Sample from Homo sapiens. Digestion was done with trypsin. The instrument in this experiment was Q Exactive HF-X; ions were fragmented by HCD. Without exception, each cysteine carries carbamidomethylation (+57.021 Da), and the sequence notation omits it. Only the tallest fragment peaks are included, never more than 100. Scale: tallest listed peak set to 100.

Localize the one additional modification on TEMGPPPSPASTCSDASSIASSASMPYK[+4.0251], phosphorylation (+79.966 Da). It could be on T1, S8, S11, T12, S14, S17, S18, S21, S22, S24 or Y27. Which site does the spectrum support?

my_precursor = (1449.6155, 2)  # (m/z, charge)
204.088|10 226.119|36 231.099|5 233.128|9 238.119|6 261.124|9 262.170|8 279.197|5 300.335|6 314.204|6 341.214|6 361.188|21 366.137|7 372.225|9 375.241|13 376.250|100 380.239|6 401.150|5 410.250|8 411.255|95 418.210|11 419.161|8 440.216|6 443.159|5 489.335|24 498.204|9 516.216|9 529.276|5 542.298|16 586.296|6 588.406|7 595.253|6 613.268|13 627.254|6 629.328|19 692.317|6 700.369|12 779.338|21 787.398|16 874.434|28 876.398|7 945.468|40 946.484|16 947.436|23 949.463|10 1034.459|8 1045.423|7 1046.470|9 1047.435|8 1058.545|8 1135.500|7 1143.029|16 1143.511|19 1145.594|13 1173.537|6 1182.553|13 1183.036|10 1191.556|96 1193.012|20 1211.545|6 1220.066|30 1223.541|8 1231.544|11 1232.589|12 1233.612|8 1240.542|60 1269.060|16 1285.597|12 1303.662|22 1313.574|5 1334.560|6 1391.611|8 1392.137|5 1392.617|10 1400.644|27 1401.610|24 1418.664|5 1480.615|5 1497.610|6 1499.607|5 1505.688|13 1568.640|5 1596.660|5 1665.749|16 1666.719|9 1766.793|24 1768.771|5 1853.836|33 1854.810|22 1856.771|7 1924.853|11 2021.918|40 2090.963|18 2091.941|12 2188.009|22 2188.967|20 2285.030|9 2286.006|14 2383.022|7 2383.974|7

Evidence: y18 at 1853.836, y19 at 1924.853 and y20 at 2021.918. Fits S8. Does not fit S11. Fits S8, not T12: y17 at 1766.793, y18 at 1853.836 and y20 at 2021.918. Placement on S8 fits y17 at 1766.793, y18 at 1853.836 and y20 at 2021.918; placement on S14 does not. The modified residue is S8: TEMGPPPS[+79.9663]PASTCSDASSIASSASMPYK[+4.0251].

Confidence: 0.99
Annotated peaks: 314.204 y2, 411.255 y3, 542.298 y4, 629.328 y5, 700.369 y6, 787.398 y7, 874.434 y8, 945.468 y9, 1058.545 y10, 1145.594 y11, 1303.662 y13, 1418.664 y14, 1665.749 y16, 1766.793 y17, 1853.836 y18, 1924.853 y19, 2021.918 y20, 2383.022 y23, 1240.542 y24(2+), 1269.060 y25(2+), 1334.560 y26(2+), 231.099 b2, 419.161 b4, 516.216 b5, 613.268 b6, 1045.423 b10, 2090.963 y21-H3PO4, 2188.009 y22-H3PO4, 2285.030 y23-H3PO4, 1143.029 y23-H3PO4(2+), 1191.556 y24-H3PO4(2+), 1231.544 y24-H2O(2+), 1220.066 y25-H3PO4(2+), 1285.597 y26-H3PO4(2+), 401.150 b4-H2O, 498.204 b5-H2O, 595.253 b6-H2O, 692.317 b7-H2O, 779.338 b8-H3PO4, 876.398 b9-H3PO4, 947.436 b10-H3PO4, 1034.459 b11-H3PO4, 1135.500 b12-H3PO4, 1497.610 b15-H3PO4, 1568.640 b16-H3PO4, 1400.644 p-H3PO4(2+), 233.128 int PY-CO, 261.124 int PY, 627.254 int PPPS[+79.9663]PA